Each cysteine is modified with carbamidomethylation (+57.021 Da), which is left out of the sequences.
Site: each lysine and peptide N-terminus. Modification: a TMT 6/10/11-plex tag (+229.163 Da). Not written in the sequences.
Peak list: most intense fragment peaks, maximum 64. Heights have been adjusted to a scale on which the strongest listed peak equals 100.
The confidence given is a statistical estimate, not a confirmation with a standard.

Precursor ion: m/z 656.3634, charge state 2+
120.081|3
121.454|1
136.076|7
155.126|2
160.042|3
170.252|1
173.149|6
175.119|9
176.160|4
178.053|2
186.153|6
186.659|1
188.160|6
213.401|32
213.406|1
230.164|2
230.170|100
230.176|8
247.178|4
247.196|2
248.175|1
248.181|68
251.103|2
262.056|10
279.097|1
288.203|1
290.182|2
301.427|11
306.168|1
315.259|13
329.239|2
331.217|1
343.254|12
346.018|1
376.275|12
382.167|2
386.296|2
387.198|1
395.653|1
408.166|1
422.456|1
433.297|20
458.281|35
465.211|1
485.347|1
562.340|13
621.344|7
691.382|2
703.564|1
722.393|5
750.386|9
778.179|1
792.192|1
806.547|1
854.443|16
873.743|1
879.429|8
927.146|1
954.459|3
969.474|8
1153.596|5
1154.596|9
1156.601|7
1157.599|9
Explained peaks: 376.275 y1, 433.297 y2, 562.340 y3, 691.382 y4, 854.443 y5, 969.474 y6, 343.254 b1, 458.281 b2, 621.344 b3, 750.386 b4, 879.429 b5, 315.259 a1, 722.393 a4, 136.076 imm(Y), 230.170 whole tag
Best candidate: IDYEEGK (prob. 99%)
Precursor error: -0.1 ppm; Explained intensity: 52%; Cleavages seen: 6 of 6; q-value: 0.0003; Protein: PHD finger protein 20-like protein 1 (Phf20l1, Q8CCJ9); Protein positions: 36-42; Neutral mass: 1310.712 Da

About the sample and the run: Derived from Mus musculus. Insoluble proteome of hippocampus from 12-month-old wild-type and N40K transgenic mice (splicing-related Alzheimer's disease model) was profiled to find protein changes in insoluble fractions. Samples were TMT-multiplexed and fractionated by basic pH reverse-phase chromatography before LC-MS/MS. Recorded for this sample: run type: fraction series; material: hippocampus; time: 12 months of age; extract: RIPA-insoluble fraction (8 M urea, 2% SDS); tmt mix: wild type and N40K transgenic; fraction: 29. Enzymatic digestion was performed using trypsin. Note that the data were acquired on Q Exactive HF with HCD fragmentation.